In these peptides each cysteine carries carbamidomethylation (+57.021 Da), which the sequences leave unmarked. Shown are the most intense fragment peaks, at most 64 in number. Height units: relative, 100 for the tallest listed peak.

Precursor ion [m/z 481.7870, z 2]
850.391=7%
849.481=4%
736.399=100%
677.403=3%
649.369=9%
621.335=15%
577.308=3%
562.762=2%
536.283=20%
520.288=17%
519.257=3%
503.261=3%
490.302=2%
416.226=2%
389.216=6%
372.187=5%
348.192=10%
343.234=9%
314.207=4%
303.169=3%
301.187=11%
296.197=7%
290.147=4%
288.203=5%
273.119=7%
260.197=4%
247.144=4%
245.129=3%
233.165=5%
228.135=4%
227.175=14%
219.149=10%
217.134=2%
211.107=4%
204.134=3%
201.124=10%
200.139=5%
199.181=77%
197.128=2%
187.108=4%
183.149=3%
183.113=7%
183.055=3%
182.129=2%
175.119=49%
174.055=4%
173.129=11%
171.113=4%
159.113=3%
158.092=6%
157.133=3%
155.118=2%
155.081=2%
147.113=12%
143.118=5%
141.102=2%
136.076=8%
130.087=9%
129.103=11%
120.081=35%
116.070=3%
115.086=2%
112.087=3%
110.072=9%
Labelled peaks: 175.119 -> y1+ +R, 290.147 -> y2+ +D, 389.216 -> y3+ +V, 536.283 -> y4+ +F, 649.369 -> y5+ +L, 736.399 -> y6+ +S, 849.481 -> y7+ +I, 227.175 -> b2+ +LI, 314.207 -> b3+ +S, 158.092 -> y1-NH3+, 273.119 -> y2-NH3+, 372.187 -> y3-NH3+, 519.257 -> y4-NH3+, 296.197 -> b3-H2O+, 199.181 -> a2+, 173.129 -> int IS-CO, 183.113 -> int IS-H2O, 201.124 -> int IS, 219.149 -> int FV-CO, 247.144 -> int FV, 348.192 -> int SLF, 112.087 -> imm R-NH3, 120.081 -> imm F
Possible sequences:
1. LISLFVDR - 99%
Molecular formula: C45H75N11O12 | Calculated monoisotopic mass: 961.5597 Da | Error: -0.2 ppm | Intensity explained: 66% | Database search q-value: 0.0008 | Observed mass: 961.559 Da | Stretches of unproven order: none

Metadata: Species in the dataset: Spodoptera frugiperda and Trichoplusia ni. Conditions of this sample: strain: Sf21; material: cells; extract: tryptic peptides, high pH reversed-phase prefractionated; method: MaxQuant Andromeda peak list, HCD FTMS. Enzyme used for proteolysis: trypsin. Fragments with a clear isotope pattern were recalculated as singly charged ions.